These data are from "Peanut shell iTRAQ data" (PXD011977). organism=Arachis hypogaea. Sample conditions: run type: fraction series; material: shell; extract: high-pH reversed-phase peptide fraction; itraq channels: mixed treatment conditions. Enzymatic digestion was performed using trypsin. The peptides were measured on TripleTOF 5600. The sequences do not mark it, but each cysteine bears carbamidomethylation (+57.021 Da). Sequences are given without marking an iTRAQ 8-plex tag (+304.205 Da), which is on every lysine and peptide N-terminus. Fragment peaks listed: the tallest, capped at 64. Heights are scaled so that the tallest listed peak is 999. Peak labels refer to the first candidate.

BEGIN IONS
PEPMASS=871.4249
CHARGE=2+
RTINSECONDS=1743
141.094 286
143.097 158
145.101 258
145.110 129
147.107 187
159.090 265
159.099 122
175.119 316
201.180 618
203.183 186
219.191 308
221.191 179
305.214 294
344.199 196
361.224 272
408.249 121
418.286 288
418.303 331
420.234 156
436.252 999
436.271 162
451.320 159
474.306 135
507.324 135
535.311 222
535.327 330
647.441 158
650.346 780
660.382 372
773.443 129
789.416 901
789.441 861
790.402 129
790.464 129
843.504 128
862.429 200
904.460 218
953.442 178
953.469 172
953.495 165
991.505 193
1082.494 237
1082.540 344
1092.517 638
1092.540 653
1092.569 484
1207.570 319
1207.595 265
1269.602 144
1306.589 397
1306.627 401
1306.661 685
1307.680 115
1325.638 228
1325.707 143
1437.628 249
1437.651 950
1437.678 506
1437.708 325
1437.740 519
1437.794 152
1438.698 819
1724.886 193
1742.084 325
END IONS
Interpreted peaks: 175.119 = y1 +R | 361.224 = y3 +SV | 474.306 = y4 +I | 660.382 = y5 +W | 789.416 = y6 +E | 904.460 = y7 +D | 1092.540 = y9 +TS | 1207.570 = y10 +D | 1306.627 = y11 +V | 436.252 = b1 +M | 535.327 = b2 +V | 650.346 = b3 +D | 953.442 = b6 +TSD | 1082.494 = b7 +E | 344.199 = y3-NH3 | 507.324 = a2 | 862.429 = prec-H2O(2+) | 159.090 = W immonium | 305.214 = whole tag
Candidates, best first:
* MVDTSDEWISVR, 99%
Modified residues: only the fixed ones | Calculated mass: 1740.8659 Da | Matched intensity: 35% | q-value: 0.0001 | Source protein: beta-ketoacyl-[acyl-carrier-protein] synthase III (KASIII-1, D8KXZ1) | Precursor neutral mass: 1740.835 Da | Order taken from the database: T4-S5, S10-V11